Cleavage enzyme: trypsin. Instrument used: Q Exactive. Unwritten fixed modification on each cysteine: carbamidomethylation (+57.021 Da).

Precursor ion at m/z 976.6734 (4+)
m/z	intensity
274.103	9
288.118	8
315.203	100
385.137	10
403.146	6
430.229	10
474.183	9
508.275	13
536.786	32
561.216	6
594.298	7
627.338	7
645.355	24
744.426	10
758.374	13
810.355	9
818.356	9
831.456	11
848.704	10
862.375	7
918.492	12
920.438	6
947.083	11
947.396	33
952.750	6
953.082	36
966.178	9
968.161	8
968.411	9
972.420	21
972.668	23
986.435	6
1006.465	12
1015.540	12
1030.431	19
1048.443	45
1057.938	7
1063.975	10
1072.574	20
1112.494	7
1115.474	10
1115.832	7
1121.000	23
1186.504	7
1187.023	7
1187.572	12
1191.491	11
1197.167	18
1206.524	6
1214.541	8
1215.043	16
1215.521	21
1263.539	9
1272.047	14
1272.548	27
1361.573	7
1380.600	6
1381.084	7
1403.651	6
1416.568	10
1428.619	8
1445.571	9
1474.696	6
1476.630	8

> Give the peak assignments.
y3 315.20 | y4 430.23 | y6 645.36 | y7 744.43 | y8 831.46 | y9 918.49 | y10 1015.54 | y10++ 508.28 | y11 1072.57 | y11++ 536.79 | y12++ 594.30 | y14 1403.65 | y15 1474.70 | y18++ 920.44 | y20++ 1006.47 | y21++ 1063.98 | y22++ 1121.00 | y23++ 1186.50 | y24++ 1215.04 | y24+++ 810.36 | y25++ 1272.05 | y28++ 1428.62 | y28+++ 952.75 | y29+++ 986.44 | y37+++ 1263.54 | b3 274.10 | b4 403.15 | b5 474.18 | b6 561.22 | b8 818.36 | b9 947.40 | b10 1048.44 | b13 1361.57 | b27++ 1416.57 | b35+++ 1197.17 | y6-H2O 627.34 | y22-NH3++ 1112.49 | y24-NH3++ 1206.52 | b4-H2O 385.14 | b10-H2O 1030.43 | precursor-NH3++++ 972.42 | internal ASE 288.12 | precursor-NH3++++ isotope 972.67 | y25++ isotope 1272.55

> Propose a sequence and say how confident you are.
DASEASKEETPSENGMNN(+0.98)GDHEVASEDGPSSVSKDPAK (prob. 95%)

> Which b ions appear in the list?
b3, b4, b5, b6, b8, b9, b10, b13, b27 and b35.

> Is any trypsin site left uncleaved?
2, C-terminal to K7 and K34.

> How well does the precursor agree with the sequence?
With a calculated m/z of 976.6700, the error comes to +3.5 ppm.